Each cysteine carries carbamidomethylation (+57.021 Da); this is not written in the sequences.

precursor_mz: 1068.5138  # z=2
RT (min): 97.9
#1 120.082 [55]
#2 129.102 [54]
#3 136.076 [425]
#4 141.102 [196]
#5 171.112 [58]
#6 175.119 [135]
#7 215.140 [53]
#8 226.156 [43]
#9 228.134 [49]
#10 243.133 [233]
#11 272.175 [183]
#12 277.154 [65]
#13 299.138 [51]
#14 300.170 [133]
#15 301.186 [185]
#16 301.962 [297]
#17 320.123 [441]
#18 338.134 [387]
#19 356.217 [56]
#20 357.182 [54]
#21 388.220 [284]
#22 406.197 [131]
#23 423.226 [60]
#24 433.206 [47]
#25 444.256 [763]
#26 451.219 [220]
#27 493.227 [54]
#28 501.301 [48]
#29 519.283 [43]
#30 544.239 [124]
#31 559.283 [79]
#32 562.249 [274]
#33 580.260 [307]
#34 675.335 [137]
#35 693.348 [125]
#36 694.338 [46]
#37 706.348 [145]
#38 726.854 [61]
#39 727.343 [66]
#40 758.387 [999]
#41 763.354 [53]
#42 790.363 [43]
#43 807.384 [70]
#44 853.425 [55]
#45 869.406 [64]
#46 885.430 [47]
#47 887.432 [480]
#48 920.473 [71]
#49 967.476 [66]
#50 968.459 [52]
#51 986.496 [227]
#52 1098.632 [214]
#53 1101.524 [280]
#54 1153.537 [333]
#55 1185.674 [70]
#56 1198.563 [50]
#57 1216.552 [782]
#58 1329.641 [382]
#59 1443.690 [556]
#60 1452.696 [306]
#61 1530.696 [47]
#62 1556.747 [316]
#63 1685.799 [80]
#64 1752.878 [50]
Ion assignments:
- y1-H2O, 129.10
- immonium Y, 136.08
- int. LE-CO, 215.14
- y2-H2O, 226.16
- int. LN, 228.13
- int. LE, 243.13
- int. YL, 277.15
- y3, 301.19
- b3-H2O, 320.12
- b3, 338.13
- int. LEL, 356.22
- y4, 388.22
- int. YLE, 406.20
- a4, 423.23
- b4-H2O, 433.21
- b4, 451.22
- int. SYLE, 493.23
- y5, 501.30
- int. YLEL, 519.28
- b5-H2O, 562.25
- b5, 580.26
- b6-H2O, 675.34
- b6, 693.35
- y7, 758.39
- b7-NH3, 790.36
- b7, 807.38
- y8-H2O, 869.41
- y8, 887.43
- b8, 920.47
- y9, 986.50
- y10, 1101.52
- y11-H2O, 1198.56
- y11, 1216.55
- y12, 1329.64
- y13, 1443.69
- y14, 1556.75
- y15, 1685.80
Top hit: SSYLELNLDDVEPCISGPK 0.99
Molecular formula: C92H146N22O34S; Calculated monoisotopic mass: 2135.0093 Da; Explained intensity: 68%; Backbone bonds with an ion: 13 of 18; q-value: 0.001; Order not fixed by the main ion series: S1-Y3, P13-C14, G17-K19

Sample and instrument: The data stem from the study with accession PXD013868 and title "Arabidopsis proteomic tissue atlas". Derived from Arabidopsis thaliana. Conditions of this sample: strain: Columbia-0; genotype: wild type. Digest: trypsin. Acquisition details: instrument Q Exactive HF, fragmentation HCD.